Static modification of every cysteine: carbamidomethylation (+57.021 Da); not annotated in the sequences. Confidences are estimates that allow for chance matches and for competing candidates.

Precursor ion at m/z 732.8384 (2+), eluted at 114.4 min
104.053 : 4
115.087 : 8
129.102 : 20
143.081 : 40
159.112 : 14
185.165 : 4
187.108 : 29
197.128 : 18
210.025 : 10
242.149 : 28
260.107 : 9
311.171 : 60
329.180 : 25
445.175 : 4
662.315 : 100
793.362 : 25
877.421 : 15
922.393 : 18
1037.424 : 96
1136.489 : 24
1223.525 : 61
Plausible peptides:
* AAVSVDEMPSMEAK, probability 99%
PTMs: none
Molecular formula: C60H101N15O23S2
Precursor error: -0.9 ppm
Intensity explained: 91%
Protein match: Transcriptional regulator SutA RNAP-binding domain-containing protein (PP_5232, Q88CE9)
Location: 51-64
Taxon: Pseudomonas putida
Measured neutral mass: 1463.662 Da
Order taken from the database: P9-K14
Peak assignments: {"y6": 662.315, "y9": 1037.424, "y11": 1223.525, "b4-H2O": 311.171, "b2": 143.081, "int VS": 187.108, "b3": 242.149, "b4": 329.180, "y7": 793.362, "y10": 1136.489, "y1-H2O": 129.102, "y8": 922.393, "int VS-CO": 159.112, "a2": 115.087, "imm M": 104.053, "int EMPS": 445.175}

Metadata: The specimen is from Pseudomonas putida KT2440. Recorded for this sample: strain: PaW85 (KT2440 isogenic); material: whole cells; genotype: truA deletion; medium: M9 glucose + casamino acids; time: mid-log phase. Digest: trypsin. Instrument for these spectra: LTQ Orbitrap XL.